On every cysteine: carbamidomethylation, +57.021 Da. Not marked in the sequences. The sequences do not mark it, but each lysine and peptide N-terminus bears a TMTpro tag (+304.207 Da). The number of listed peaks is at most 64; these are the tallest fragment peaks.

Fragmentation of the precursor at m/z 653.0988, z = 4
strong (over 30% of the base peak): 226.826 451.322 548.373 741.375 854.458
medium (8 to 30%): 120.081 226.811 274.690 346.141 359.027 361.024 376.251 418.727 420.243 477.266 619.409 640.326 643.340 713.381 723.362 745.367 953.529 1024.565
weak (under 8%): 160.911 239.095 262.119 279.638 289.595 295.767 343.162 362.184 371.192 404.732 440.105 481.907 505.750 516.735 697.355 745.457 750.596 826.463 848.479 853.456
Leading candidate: DYGTIVANFESFINDAPK (confidence 99%)
PTMs: only the fixed ones | Molecular formula: C107[13C]14H183N23[15N]4O36 | Calculated mass: 2608.3670 Da | Intensity explained: 56% | Bond coverage: 10 of 17 | Species: Bdellovibrio bacteriovorus | Precursor neutral mass: 2608.366 Da | Stretches of unproven order: Y2-G3, N8-I13, N14-D15
Annotated peaks: 120.081 -> F immonium; 262.119 -> internal NF; 274.690 -> y2^2+; 343.162 -> internal IND; 420.243 -> b1; 451.322 -> y1; 548.373 -> y2; 619.409 -> y3; 640.326 -> b3; 713.381 -> a4; 723.362 -> b4-18; 741.375 -> b4; 826.463 -> a5; 848.479 -> y5; 854.458 -> b5; 953.529 -> b6; 1024.565 -> b7

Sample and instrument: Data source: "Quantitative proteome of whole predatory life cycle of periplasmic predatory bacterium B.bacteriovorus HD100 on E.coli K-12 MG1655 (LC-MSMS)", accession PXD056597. Species: Bdellovibrio bacteriovorus HD100. The peptides come from proteins digested with trypsin. Acquisition instrument: Orbitrap Fusion Lumos.